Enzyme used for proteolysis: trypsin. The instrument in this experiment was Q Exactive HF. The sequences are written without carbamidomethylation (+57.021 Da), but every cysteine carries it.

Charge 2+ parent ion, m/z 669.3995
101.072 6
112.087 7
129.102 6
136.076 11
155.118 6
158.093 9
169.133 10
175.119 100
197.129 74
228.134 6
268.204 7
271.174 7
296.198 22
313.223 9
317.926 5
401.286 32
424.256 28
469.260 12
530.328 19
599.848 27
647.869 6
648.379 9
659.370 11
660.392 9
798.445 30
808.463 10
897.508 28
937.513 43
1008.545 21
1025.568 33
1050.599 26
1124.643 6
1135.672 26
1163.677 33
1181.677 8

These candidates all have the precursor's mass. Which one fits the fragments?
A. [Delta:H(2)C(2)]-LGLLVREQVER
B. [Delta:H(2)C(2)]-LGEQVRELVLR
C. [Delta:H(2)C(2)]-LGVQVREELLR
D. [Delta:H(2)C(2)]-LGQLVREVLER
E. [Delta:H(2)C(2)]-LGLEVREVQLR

Candidate C. Matching b and y ions: 4 for A, 5 for B, 13 for C, 4 for D and 5 for E.

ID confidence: 0.90
Ion assignments: {"175.12": "y(1)+", "197.13": "b(2)+", "937.51": "b(8)+", "1163.68": "b(10)+", "1025.57": "y(8)-NH3+", "401.29": "y(3)+", "798.45": "y(6)-NH3+", "424.26": "b(4)+", "897.51": "y(7)-NH3+", "599.85": "y(10)++", "1050.60": "b(9)+", "296.20": "b(3)+", "530.33": "y(4)+", "469.26": "b(8)++", "659.37": "y(5)+", "808.46": "b(7)+", "169.13": "a(2)+", "660.39": "prec-H2O++", "158.09": "y(1)-NH3+", "1181.68": "y(10)-NH3+", "268.20": "a(3)+", "112.09": "Imm-R-NH3", "271.17": "y(2)-NH3+", "228.13": "int(VQ)", "101.07": "Imm-Q", "1124.64": "y(9)-NH3+"}